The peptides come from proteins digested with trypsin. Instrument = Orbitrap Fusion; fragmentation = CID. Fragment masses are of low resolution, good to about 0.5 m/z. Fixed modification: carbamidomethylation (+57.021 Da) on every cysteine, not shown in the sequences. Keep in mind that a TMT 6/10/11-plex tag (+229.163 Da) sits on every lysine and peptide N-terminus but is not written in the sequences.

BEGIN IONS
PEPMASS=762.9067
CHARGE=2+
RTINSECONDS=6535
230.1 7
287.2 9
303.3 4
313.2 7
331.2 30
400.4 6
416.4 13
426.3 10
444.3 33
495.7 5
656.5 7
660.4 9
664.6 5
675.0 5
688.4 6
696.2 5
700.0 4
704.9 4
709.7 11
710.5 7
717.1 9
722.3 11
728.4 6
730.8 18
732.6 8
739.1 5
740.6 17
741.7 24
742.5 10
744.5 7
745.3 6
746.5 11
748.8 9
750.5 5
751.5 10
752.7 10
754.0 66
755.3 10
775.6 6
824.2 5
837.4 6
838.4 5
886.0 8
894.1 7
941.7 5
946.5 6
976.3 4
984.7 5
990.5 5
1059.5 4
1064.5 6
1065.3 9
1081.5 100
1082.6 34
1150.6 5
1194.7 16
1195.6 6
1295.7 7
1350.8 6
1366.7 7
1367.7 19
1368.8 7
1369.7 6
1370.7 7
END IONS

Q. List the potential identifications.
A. TLPFSNTCISR
Chance of being right: 0.99

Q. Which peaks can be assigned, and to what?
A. 303.3 [a1], 331.2 [b1], 416.4 [a2], 426.3 [b2-H2O], 444.3 [b2], 660.4 [a4], 688.4 [b4], 750.5 [y6], 754.0 [p-H2O++], 775.6 [b5], 837.4 [y7], 990.5 [b7], 1064.5 [y9-NH3], 1081.5 [y9], 1082.6 [y9 13C], 1150.6 [b8], 1194.7 [y10], 1195.6 [y10 13C], 1350.8 [b10]

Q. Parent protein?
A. DNA endonuclease RBBP8 (RBBP8, Q99708), residues 361 to 371.

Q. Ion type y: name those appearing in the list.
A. y6, y7, y9 and y10.